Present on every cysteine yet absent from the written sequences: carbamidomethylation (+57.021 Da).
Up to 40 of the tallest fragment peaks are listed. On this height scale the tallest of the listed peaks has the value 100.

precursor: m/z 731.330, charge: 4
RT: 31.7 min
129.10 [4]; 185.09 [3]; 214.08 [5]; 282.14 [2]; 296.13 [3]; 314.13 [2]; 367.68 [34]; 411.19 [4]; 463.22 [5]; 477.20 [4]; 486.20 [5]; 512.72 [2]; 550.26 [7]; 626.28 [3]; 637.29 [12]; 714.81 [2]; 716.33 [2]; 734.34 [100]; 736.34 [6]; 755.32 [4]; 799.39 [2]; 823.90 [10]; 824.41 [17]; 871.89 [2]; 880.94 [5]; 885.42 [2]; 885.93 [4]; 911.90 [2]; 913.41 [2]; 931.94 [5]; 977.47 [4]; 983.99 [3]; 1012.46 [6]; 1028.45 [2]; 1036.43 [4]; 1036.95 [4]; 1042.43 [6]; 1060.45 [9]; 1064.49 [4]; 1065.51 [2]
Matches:
1) EDKSPSEESAPTTSPESVSGSVPSSGSSGR (confidence 60%)
Measured neutral mass: 2921.291 Da
Identified fragments: {"463.22": "y5", "550.26": "y6", "637.29": "y7", "734.34": "y8", "367.68": "y8^2", "977.47": "y11", "1064.49": "y12", "931.94": "y20^2", "1060.45": "b10", "716.33": "y8-18", "823.90": "y18-18^2", "626.28": "b6-18", "314.13": "b6-17^2", "755.32": "b7-18", "486.20": "b9-18^2", "1042.43": "b10-18", "714.81": "b14-18^2", "1036.43": "b21-18^2", "1036.95": "b21-17^2", "185.09": "internal SP", "824.41": "y18-18^2 iso1"}

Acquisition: Taxonomy: Homo sapiens. Protein cleavage by trypsin. Precursor fragmentation: HCD.